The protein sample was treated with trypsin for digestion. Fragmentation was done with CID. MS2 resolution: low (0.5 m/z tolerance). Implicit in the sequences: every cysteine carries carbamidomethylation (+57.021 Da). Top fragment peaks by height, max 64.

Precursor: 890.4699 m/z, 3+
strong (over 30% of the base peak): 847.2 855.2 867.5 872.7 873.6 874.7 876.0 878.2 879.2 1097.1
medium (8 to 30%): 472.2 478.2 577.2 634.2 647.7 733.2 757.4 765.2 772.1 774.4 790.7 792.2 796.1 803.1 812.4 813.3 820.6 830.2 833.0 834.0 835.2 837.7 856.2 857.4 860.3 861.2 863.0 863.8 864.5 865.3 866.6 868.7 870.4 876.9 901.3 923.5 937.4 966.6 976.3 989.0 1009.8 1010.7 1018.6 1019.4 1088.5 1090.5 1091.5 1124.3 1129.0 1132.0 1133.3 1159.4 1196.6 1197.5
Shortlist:
#1 QLVSQGHILDLFASALDQVGVAEMK (favoured, 75%)
#2 QLVTQGHVLDLFASALDQVGVAEMK (outside chance, 25%)
Observed mass: 2668.388 Da
Ion assignments for the leading candidate: 478.2 = y4, 577.2 = y5, 634.2 = y6, 847.2 = y16^2 or b16^2, 1018.6 = b19^2, 1091.5 = b10, 1097.1 = b21^2, 1132.0 = b22^2, 1196.6 = b23^2